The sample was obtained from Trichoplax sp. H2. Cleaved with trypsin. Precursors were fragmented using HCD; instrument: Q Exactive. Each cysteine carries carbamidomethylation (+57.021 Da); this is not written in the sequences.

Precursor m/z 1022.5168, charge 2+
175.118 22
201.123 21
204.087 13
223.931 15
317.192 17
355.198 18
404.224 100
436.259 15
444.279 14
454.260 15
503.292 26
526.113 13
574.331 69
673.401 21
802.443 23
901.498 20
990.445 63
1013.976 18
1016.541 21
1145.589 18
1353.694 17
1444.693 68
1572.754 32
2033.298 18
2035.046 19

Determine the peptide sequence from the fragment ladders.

The neutral mass is 2043.019 Da for the 2+ precursor at m/z 1022.5168.

y ladder (C-terminus first), start = water + proton (19.018):
y1 175.118: +156.100 = R
y3 317.192: +142.074 = a gap consistent with A + A
y4 404.224: +87.032 = S
y5 503.292: +99.068 = V
y6 574.331: +71.039 = A
y7 673.401: +99.070 = V
y8 802.443: +129.042 = E
y9 901.498: +99.055 = V
y10 1016.541: +115.043 = D
y11 1145.589: +129.048 = E
y? 1444.693: +299.104 = an open gap
y? 1572.754: +128.061 = Q
Final y -> MH+: 471.27 = an open gap

Sequence with mass gaps: [471.27 Da]Q[299.104 Da]EDVEVAVS[142.074 Da]R.

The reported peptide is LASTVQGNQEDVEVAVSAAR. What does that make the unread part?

- LASTV: calculated 471.269, observed 471.27
- GNQ: calculated 299.123, observed 299.104
- AA: calculated 142.074, observed 142.074
Calculated mass 2043.023 Da; observed 2043.019 Da.

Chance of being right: 99%
Assigned peaks:
  175.118 y1
  201.123 int. TV
  317.192 y3
  355.198 b4-18
  404.224 y4
  454.260 b5-18
  503.292 y5
  574.331 y6
  673.401 y7
  802.443 y8
  901.498 y9
  1016.541 y10
  1145.589 y11
  1444.693 y14
  1572.754 y15